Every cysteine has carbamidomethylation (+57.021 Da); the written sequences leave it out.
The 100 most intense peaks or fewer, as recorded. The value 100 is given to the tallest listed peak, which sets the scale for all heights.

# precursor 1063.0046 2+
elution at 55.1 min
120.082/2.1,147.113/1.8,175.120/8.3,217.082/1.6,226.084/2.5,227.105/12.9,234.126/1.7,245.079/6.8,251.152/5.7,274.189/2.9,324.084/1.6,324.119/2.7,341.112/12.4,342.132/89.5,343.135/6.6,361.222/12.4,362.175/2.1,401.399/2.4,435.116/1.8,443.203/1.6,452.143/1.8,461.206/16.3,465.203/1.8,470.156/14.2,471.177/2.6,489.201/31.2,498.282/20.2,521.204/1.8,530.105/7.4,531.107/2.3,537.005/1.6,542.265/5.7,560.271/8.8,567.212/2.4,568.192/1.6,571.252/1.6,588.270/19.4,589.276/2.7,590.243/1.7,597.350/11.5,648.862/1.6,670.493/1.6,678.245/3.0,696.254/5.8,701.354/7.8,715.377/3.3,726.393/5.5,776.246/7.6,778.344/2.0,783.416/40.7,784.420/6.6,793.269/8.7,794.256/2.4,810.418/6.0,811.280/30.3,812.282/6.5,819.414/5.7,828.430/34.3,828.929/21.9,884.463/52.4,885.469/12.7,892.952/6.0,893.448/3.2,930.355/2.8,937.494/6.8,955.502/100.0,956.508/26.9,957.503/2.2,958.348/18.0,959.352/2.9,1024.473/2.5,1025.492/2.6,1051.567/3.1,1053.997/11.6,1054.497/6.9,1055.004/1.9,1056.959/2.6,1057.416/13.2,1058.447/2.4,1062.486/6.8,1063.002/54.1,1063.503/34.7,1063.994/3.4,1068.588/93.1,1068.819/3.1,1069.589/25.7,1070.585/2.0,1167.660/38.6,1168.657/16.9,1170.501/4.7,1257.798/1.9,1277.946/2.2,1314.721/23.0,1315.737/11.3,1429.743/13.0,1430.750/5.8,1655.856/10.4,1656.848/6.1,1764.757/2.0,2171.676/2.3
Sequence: (-17.03)-QNDEPEDFVIATGEVHSVR 99%
Modifications: cyclisation to pyroglutamate on the N-terminus
Molecular formula: C91H137N25O34
Calculated mass: 2123.9760 Da
Error: +8.8 ppm
Backbone bonds with an ion: 17 of 18
Neutral mass: 2123.995 Da
Order taken from the database: Q1-N2
Peak assignments: imm. F (120.082) | y1 (175.120) | internal DE-CO (217.082) | b2 (226.084) | internal EP (227.105) | internal DE (245.079) | y2 (274.189) | b3-NH3 (324.084) | internal DEP-H2O (324.119) | b3 (341.112) | internal DEP (342.132) | internal DEP isotope (343.135) | y3 (361.222) | internal DFV (362.175) | b4-H2O (452.143) | b4 (470.156) | internal DEPE (471.177) | internal PEDF (489.201) | y4 (498.282) | b5 (567.212) | internal PEDFV (588.270) | internal PEDFV isotope (589.276) | y5 (597.350) | y12-H2O^2+ (648.862) | b6-H2O (678.245) | b6 (696.254) | internal PEDFVI (701.354) | y13^2+ (715.377) | y6 (726.393) | y7 (783.416) | y7 isotope (784.420) | b7-H2O (793.269) | b7-NH3 (794.256) | b7 (811.280) | b7 isotope (812.282) | y15-H2O^2+ (819.414) | y15^2+ (828.430) | y15^2+ isotope (828.929) | y8 (884.463) | y8 isotope (885.469) | y16^2+ (892.952) | y16^2+ isotope (893.448) | a8 (930.355) | y9-H2O (937.494) | y9 (955.502) | y9 isotope (956.508) | y9 2nd isotope (957.503) | b8 (958.348) | b8 isotope (959.352) | y10-NH3 (1051.567) | parent-H2O^2+ (1053.997) | parent-H2O^2+ isotope (1054.497) | parent-H2O^2+ 2nd isotope (1055.004) | b9 (1057.416) | parent^2+ (1063.002) | parent^2+ isotope (1063.503) | y10 (1068.588) | y10 isotope (1069.589) | y10 2nd isotope (1070.585) | y11 (1167.660) | y11 isotope (1168.657) | b10 (1170.501) | y12 (1314.721) | y13 (1429.743) | y13 isotope (1430.750) | y15 (1655.856) | y15 isotope (1656.848)

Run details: The sample comes from Homo sapiens. The data were collected using HCD fragmentation.